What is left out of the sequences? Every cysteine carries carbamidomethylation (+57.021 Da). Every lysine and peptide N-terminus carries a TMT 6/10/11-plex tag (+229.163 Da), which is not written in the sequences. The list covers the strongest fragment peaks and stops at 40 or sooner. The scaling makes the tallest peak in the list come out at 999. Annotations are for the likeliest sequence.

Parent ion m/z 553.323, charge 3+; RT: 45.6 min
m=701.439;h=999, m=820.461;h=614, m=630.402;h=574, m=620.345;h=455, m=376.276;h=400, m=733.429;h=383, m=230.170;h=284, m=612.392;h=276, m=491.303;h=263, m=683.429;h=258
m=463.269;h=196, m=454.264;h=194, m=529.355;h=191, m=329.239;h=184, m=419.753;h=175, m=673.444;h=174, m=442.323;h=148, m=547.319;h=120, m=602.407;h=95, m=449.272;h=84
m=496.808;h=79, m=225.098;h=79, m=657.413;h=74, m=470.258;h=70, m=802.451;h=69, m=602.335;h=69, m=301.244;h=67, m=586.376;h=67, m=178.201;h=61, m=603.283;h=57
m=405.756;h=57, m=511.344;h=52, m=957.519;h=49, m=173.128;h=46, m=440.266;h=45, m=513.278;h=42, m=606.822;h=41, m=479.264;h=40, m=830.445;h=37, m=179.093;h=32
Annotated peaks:
ion	m/z
y1	376.276
y2	491.303
y3	620.345
y4	733.429
y5	820.461
y6	957.519
y6++	479.264
b1	329.239
b2	442.323
b3	529.355
b4	630.402
b5	701.439
b6++	419.753
b7++	463.269
y3-H2O	602.335
y5-H2O	802.451
y6-H2O++	470.258
b3-H2O	511.344
b4-H2O	612.392
b5-H2O	683.429
b7-H2O++	454.264
a1	301.244
a4	602.407
a5	673.444
p-H2O+++	547.319
internal-HS	225.098
cleaved tag	230.170
Putative peptide: VISTAHSLEDK, probability 0.99
Molecular formula: C67[13C]8H126N16[15N]2O23 | Theoretical neutral mass: 1656.9452 Da | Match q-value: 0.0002 | Residues whose order the peaks leave open: none

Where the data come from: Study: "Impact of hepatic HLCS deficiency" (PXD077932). The sample derives from Mus musculus. Experimental condition: run type: fraction series; material: liver; genotype: Hlcs floxed; time: 24 h fasted; tmt mix: eGFP-injected control and iCre-injected Hlcs liver knockout; fraction: 4. enzyme=trypsin. Instrument used: Orbitrap Fusion Lumos. Fragmentation used: HCD.